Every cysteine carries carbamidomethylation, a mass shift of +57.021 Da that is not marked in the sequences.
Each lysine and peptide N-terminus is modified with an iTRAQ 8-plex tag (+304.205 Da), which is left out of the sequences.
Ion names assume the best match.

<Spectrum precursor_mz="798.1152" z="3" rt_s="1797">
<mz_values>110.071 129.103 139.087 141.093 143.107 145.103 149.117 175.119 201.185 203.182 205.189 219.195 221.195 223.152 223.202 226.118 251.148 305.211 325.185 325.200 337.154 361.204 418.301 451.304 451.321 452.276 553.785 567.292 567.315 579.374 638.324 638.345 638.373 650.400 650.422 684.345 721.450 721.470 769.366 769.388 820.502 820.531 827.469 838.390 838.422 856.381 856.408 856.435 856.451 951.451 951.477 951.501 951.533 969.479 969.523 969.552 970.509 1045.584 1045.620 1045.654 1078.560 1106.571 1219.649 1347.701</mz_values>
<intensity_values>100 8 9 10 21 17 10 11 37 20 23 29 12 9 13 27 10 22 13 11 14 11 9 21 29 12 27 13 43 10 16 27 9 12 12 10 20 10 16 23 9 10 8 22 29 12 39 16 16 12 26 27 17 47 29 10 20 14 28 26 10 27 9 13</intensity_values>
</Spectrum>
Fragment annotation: 110.071 Imm-H, 305.211 cleaved tag, 325.185 internal PQV, 451.321 y1, 452.276 b1, 553.785 b7^2, 567.315 b2, 579.374 y2, 638.345 b3, 650.422 y3, 721.450 y4, 769.388 b4, 820.531 y5, 838.422 b5-18, 856.408 b5, 951.501 b6-18, 1045.620 y7, 1106.571 b7, 1219.649 b8, 1347.701 b9
Call: FDAMSLHIQPQVAAQK
Estimated probability: 99%
Modifications: only the fixed ones | Formula: C93[13C]14H174N28[15N]2O29S | Calculated mass: 2391.3194 Da | Precursor error: +1.8 ppm | Intensity explained: 42% | Bond coverage: 13 of 15 | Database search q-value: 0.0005 | Observed mass: 2391.324 Da

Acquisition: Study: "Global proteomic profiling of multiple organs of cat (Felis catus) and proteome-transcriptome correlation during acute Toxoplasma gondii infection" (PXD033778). The sample was sourced from Felis catus. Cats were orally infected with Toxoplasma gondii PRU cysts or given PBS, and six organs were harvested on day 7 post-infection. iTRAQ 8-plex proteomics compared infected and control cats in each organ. The protease used was trypsin. For these measurements the instrument was TripleTOF 5600.